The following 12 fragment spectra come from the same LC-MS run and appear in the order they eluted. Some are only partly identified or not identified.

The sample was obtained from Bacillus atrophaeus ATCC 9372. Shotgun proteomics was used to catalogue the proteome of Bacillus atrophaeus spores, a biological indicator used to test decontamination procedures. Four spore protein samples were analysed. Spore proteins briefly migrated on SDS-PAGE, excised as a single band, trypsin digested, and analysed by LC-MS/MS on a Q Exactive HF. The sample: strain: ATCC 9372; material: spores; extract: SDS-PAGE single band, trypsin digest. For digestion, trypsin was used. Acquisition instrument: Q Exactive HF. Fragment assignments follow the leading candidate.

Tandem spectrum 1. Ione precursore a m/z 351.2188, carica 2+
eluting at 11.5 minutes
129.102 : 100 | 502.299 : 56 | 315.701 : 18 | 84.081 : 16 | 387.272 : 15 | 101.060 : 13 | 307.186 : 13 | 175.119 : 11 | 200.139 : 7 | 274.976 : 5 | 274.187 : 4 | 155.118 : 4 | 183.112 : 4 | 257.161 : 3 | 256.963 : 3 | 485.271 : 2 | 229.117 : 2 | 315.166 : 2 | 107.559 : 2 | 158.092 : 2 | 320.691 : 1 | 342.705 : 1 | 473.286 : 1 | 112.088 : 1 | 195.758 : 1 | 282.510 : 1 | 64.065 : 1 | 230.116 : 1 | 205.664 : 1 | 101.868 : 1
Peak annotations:
  84.081 imm K-NH3
  129.102 y1-H2O
  183.112 b2-NH3
  200.139 b2
  257.161 b3
  342.705 p-NH3²⁺
  485.271 y5-NH3
  502.299 y5
Proposed sequence: KAGAQVK (confidence 80%)
Precursor neutral mass: 700.423 Da

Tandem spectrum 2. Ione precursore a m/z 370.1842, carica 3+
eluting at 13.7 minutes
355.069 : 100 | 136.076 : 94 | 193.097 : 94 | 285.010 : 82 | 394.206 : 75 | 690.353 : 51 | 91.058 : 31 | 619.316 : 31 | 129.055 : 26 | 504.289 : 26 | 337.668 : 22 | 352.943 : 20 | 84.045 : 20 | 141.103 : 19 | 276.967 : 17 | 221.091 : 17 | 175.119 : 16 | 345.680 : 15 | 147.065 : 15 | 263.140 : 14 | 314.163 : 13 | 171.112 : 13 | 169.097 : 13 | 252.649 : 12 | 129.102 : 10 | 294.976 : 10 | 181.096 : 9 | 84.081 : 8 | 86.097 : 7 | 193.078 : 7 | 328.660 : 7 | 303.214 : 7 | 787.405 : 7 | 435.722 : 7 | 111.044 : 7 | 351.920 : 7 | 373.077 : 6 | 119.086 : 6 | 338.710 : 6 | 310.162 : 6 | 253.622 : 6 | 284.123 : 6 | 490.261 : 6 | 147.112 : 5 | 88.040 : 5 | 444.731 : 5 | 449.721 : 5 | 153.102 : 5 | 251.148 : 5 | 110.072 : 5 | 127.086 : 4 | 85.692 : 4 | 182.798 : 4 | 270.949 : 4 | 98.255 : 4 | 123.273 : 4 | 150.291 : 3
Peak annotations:
  84.081 imm K-NH3
  88.040 imm D
  136.076 imm Y
  141.103 internal PA-CO
  169.097 internal PA
  175.119 y1
  193.097 a2
  221.091 b2
  252.649 y4²⁺
  263.140 y7³⁺
  284.123 internal PAD
  303.214 y2
  310.162 y5²⁺
  345.680 y6²⁺
  394.206 y7²⁺
  435.722 y8-H2O²⁺
  444.731 y8²⁺
  504.289 y4
  619.316 y5
  690.353 y6
  787.405 y7
Proposed sequence: GYTPADSNKR (confidence 99%)
Elemental formula: C46H73N15O17
Calculated monoisotopic mass: 1107.5309 Da
Precursor neutral mass: 1107.531 Da

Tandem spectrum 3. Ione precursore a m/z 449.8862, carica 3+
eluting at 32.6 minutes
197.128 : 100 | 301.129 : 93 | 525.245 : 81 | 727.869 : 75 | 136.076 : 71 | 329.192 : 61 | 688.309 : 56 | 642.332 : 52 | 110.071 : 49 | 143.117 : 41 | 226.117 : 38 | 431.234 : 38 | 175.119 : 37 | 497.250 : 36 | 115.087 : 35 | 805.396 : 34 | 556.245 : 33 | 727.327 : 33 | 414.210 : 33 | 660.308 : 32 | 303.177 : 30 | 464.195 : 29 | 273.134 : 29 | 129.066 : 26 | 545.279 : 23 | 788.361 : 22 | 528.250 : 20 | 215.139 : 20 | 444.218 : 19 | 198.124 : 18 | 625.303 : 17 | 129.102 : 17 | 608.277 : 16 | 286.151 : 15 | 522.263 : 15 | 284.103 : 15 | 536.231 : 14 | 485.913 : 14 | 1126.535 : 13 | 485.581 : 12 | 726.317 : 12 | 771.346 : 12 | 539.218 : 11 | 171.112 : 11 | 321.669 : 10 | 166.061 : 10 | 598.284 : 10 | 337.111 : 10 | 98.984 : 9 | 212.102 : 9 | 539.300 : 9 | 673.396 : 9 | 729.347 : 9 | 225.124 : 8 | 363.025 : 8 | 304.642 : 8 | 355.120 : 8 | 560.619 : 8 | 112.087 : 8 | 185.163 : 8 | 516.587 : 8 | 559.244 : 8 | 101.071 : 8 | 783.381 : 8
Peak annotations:
  101.071 imm Q
  110.071 imm H
  112.087 imm R-NH3
  136.076 imm Y
  175.119 y1
  215.139 a2
  225.124 b2-H2O
  286.151 y2-NH3
  303.177 y2
  321.669 y5²⁺
  414.210 y3-NH3
  431.234 y3
  464.195 internal YHY
  525.245 b4-H2O
  528.250 y4-NH3
  545.279 y4
  625.303 y5-NH3
  642.332 y5
  688.309 b5-H2O
  788.361 y6-NH3
  805.396 y6
Proposed sequence: EIYHYPNQQR (confidence 99%)
Elemental formula: C60H86N18O18
Calculated monoisotopic mass: 1346.6367 Da
Precursor neutral mass: 1346.637 Da

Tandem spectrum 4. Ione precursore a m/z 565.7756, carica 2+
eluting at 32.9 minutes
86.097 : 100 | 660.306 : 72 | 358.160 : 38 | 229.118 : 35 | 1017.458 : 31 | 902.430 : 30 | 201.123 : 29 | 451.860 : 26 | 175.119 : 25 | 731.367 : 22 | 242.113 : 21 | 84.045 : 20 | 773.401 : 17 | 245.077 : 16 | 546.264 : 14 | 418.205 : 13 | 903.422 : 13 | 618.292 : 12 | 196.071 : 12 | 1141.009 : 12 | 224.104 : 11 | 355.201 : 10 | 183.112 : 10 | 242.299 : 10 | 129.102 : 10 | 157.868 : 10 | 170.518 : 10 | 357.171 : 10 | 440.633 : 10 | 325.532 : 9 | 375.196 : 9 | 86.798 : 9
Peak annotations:
  84.045 imm E-H2O
  86.097 imm L/I
  175.119 y1
  201.123 a2
  229.118 b2
  245.077 internal DE
  358.160 b3
  418.205 y3
  546.264 y4
  660.306 y5
  902.430 y7
  1017.458 y8
Proposed sequence: IDELNQNER (confidence 99%)
Elemental formula: C45H75N15O19
Calculated monoisotopic mass: 1129.5364 Da
Precursor neutral mass: 1129.537 Da

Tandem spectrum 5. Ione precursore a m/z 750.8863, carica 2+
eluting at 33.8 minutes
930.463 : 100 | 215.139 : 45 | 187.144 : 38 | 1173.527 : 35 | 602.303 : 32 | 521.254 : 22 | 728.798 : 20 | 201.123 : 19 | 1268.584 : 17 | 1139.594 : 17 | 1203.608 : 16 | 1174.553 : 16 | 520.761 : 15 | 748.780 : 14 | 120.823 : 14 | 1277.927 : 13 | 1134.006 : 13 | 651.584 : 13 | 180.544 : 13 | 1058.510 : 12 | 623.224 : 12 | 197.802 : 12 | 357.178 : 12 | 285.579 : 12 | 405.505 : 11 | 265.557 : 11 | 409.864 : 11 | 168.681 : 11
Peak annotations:
  187.144 a2
  215.139 b2
  357.178 internal IDQ
  520.761 y9-H2O²⁺
  521.254 y9-NH3²⁺
  930.463 y8
  1058.510 y9
  1173.527 y10
Proposed sequence: TIIDQPQTDEKGR (confidence 90%)
Elemental formula: C62H105N19O24
Calculated monoisotopic mass: 1499.7580 Da
Precursor neutral mass: 1499.758 Da

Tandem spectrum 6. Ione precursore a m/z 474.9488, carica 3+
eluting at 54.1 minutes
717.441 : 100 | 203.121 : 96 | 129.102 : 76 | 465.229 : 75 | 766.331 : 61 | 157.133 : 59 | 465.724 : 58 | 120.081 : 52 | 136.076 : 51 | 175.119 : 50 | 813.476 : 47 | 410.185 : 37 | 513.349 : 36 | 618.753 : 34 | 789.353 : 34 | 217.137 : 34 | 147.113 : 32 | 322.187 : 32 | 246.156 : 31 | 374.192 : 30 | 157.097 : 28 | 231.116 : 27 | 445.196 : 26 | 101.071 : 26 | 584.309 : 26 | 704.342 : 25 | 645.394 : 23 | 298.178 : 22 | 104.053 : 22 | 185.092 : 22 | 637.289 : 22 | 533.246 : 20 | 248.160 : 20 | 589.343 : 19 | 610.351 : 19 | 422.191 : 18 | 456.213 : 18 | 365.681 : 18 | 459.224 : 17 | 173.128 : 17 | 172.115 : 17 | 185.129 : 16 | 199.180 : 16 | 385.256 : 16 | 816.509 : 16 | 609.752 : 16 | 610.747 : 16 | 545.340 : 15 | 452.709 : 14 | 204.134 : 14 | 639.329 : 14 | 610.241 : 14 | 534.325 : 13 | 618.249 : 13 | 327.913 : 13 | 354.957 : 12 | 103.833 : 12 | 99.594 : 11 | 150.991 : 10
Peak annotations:
  101.071 imm Q
  129.102 y1-H2O
  147.113 y1
  157.097 a2
  185.092 b2
  204.134 y2
  298.178 b3
  610.351 b6
  645.394 y6
  813.476 y8
Proposed sequence: SPLLAQPAVVKDGK (confidence 90%)
Elemental formula: C64H111N17O19
Calculated monoisotopic mass: 1421.8242 Da
Precursor neutral mass: 1421.825 Da

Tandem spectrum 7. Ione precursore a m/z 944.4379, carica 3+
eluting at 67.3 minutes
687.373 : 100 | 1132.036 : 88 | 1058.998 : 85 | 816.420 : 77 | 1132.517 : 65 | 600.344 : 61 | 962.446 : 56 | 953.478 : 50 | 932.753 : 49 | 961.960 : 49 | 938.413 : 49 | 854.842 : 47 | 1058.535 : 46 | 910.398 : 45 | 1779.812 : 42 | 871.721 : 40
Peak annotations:
  600.344 y6
  687.373 y7
  816.420 y8
  953.478 y9
  1132.036 y22²⁺
Proposed sequence: GYGQYFGHSTGHGLGMEVHESPGLSAR (confidence 60%)
Precursor neutral mass: 2830.292 Da

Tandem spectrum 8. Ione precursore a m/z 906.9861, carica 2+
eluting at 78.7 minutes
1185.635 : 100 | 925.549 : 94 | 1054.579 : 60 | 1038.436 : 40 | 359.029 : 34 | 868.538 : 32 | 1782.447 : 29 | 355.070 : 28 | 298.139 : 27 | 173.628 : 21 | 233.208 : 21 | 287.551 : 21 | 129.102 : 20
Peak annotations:
  868.538 y7
  925.549 y8
  1054.579 y9
  1185.635 y10
Proposed sequence: TALENVMEGPIQVQKR (confidence 90%)
Elemental formula: C77H133N23O25S
Calculated monoisotopic mass: 1811.9564 Da
Precursor neutral mass: 1811.958 Da

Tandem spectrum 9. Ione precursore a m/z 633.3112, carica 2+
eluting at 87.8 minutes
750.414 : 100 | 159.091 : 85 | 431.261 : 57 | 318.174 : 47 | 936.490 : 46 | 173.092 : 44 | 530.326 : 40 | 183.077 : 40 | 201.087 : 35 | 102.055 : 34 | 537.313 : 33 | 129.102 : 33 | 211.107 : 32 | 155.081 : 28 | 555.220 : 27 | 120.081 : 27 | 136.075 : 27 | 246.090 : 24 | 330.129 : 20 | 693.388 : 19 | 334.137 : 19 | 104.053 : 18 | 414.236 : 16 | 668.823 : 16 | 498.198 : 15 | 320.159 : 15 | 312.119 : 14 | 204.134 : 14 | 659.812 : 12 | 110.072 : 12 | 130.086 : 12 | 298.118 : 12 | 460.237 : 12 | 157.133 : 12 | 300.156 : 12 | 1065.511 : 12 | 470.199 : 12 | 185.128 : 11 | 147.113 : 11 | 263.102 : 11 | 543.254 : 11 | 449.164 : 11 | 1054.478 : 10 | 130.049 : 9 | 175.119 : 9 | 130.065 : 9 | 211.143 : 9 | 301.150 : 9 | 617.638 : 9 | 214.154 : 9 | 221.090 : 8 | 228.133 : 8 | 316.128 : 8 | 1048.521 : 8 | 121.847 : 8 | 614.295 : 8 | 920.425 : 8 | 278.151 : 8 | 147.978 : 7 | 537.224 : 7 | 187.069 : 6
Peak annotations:
  102.055 a1
  129.102 y1-H2O
  130.086 y1-NH3
  136.075 imm Y
  147.113 y1
  159.091 imm W
  173.092 a2
  183.077 b2-H2O
  201.087 b2
  204.134 y2
  221.090 internal GY
  228.133 internal LN
  298.118 internal EW-H2O
  301.150 y3-NH3
  312.119 b3-H2O
  316.128 internal EW
  318.174 y3
  320.159 internal GYV
  330.129 b3
  414.236 y4-NH3
  431.261 y4
  460.237 y8-NH3²⁺
  498.198 b4-H2O
  530.326 y5
  555.220 b5-H2O
  693.388 y6
  750.414 y7
  936.490 y8
  1048.521 y9-NH3
Proposed sequence: EAEWGYVLNGK (confidence 99%)
Elemental formula: C58H84N14O18
Calculated monoisotopic mass: 1264.6088 Da
Precursor neutral mass: 1264.608 Da

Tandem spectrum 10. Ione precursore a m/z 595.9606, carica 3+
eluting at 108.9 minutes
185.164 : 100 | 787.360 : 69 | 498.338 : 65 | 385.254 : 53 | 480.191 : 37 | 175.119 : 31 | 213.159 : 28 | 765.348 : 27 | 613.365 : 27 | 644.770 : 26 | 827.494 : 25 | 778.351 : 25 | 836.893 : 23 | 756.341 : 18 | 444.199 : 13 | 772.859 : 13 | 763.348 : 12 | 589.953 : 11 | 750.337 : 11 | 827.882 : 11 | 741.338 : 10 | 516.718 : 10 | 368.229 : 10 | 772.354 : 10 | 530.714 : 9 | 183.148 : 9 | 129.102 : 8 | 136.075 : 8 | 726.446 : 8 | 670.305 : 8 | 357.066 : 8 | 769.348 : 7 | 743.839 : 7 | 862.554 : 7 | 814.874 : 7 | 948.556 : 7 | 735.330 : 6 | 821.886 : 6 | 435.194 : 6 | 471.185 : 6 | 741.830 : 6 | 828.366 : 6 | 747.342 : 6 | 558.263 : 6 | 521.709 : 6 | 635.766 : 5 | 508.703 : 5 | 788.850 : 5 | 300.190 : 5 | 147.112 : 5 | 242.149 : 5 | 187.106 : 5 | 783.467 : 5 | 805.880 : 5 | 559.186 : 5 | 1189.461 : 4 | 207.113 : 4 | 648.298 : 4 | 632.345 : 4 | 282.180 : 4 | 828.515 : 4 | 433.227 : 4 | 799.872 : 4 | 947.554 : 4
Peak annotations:
  129.102 y1-H2O
  136.075 imm Y
  147.112 y1
  558.263 y15³⁺
  589.953 p-H2O³⁺
  827.882 y15-H2O²⁺
  828.366 y15-NH3²⁺
  836.893 y15²⁺
Proposed sequence: ITNNPETTYFVGSSQK (confidence 60%)
Precursor neutral mass: 1784.860 Da

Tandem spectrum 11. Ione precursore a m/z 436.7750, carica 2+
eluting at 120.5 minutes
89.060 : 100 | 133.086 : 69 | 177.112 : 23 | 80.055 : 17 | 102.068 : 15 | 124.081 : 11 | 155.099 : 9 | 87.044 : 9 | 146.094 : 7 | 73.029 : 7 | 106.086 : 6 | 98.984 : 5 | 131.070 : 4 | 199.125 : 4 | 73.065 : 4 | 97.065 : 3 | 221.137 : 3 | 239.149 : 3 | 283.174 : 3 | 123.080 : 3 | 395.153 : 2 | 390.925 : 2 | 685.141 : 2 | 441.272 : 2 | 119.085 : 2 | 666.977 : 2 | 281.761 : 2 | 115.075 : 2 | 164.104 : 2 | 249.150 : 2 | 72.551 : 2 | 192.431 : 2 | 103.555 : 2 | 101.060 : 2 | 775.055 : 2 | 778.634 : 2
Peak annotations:
  441.272 b3
Proposed sequence: RRQTIAK (confidence 60%)
Precursor neutral mass: 871.535 Da

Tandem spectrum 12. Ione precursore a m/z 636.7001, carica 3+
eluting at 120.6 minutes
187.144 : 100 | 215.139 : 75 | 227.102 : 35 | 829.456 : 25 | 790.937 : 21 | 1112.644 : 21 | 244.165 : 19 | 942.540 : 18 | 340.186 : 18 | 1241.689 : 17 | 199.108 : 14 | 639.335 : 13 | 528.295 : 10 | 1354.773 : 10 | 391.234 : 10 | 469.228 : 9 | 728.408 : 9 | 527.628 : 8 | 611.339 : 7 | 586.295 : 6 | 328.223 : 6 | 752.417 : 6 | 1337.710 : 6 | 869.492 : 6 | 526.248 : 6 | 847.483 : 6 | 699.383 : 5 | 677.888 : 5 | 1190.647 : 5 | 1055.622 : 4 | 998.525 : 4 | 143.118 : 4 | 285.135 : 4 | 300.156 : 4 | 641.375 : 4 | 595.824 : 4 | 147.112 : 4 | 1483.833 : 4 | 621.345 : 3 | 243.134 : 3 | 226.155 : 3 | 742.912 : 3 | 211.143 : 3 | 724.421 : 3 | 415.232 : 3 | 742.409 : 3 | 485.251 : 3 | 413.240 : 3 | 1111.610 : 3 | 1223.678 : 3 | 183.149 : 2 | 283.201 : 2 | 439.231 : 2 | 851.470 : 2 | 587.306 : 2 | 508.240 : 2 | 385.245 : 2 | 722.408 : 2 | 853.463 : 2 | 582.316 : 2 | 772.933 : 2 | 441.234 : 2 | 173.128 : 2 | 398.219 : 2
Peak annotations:
  147.112 y1
  183.149 internal LP-CO
  187.144 a2
  199.108 internal PE-CO
  211.143 internal LP
  215.139 b2
  226.155 y2-H2O
  227.102 internal PE
  243.134 internal EI
  244.165 y2
  285.135 internal HF
  300.156 internal IEG
  328.223 b3
  340.186 internal LPE
  385.245 internal GLIT
  391.234 y3
  398.219 internal LHF
  413.240 internal IEGL
  415.232 y7²⁺
  439.231 internal TSLH
  469.228 internal PEIE
  485.251 internal SLHF
  526.248 internal PEIEG
  527.628 y14³⁺
  528.295 y4
  621.345 y11²⁺
  639.335 internal PEIEGL
  641.375 y5
  677.888 y12²⁺
  728.408 y6
  742.409 y13²⁺
  742.912 y13²⁺ iso1
  790.937 y14²⁺
  829.456 y7
  847.483 y15²⁺
  853.463 b8
  942.540 y8
  1055.622 y9
  1112.644 y10
  1223.678 y11-H2O
  1241.689 y11
  1354.773 y12
Proposed sequence: TLLPEIEGLITSLHFPK (confidence 99%)
Elemental formula: C90H146N20O25
Calculated monoisotopic mass: 1907.0768 Da
Precursor neutral mass: 1907.078 Da